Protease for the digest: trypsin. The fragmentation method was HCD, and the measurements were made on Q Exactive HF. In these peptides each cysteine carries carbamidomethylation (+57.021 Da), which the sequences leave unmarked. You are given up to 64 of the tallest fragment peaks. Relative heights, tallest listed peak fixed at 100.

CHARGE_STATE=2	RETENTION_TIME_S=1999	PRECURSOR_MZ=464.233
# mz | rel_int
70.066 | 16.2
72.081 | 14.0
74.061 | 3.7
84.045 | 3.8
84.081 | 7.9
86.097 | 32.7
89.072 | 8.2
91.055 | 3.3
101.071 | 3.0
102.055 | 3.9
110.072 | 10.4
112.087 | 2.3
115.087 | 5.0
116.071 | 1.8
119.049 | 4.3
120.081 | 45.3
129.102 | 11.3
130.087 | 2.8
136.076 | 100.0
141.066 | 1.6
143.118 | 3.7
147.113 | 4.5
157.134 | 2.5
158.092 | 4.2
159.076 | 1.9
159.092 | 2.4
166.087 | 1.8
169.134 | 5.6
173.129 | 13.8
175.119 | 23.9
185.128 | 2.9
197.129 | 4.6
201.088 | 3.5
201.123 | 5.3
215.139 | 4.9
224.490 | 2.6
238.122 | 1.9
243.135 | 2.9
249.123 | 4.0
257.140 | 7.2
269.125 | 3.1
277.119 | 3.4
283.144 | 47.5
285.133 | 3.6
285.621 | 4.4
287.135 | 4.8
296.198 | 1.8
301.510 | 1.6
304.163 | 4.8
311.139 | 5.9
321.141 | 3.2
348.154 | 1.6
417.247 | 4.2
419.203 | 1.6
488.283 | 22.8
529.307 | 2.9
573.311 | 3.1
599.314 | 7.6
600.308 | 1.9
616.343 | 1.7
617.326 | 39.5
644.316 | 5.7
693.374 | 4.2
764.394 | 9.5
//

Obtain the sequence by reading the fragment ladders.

The precursor at m/z 464.233, charge 2+, has a neutral mass of 926.451 Da.

Stepping through the y ions from the C-terminus, beginning from water plus a proton (19.018):
y1 175.119: +156.101 = R
y2 304.163: +129.044 = E
y3 417.247: +113.084 = L/I
y4 488.283: +71.036 = A
y5 617.326: +129.043 = E
y6 764.394: +147.068 = F
From: last y ion; to: whole peptide (MH+); difference: 163.06 = Y

Matched to YFEAIER, 926.450 Da calc. Telling L from I takes more than these masses.

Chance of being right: 99%
Identified fragments: 175.119 is y1, 304.163 is y2, 417.247 is y3, 488.283 is y4, 617.326 is y5, 764.394 is y6, 311.139 is b2, 158.092 is y1-NH3, 287.135 is y2-NH3, 599.314 is y5-H2O, 283.144 is a2, 157.134 is internal AI-CO, 185.128 is internal AI, 201.088 is internal EA, 215.139 is internal IE-CO, 243.135 is internal IE, 249.123 is internal FE-CO, 277.119 is internal FE, 348.154 is internal FEA, 84.045 is imm E-H2O, 86.097 is imm L/I, 102.055 is imm E, 112.087 is imm R-NH3, 120.081 is imm F, 136.076 is imm Y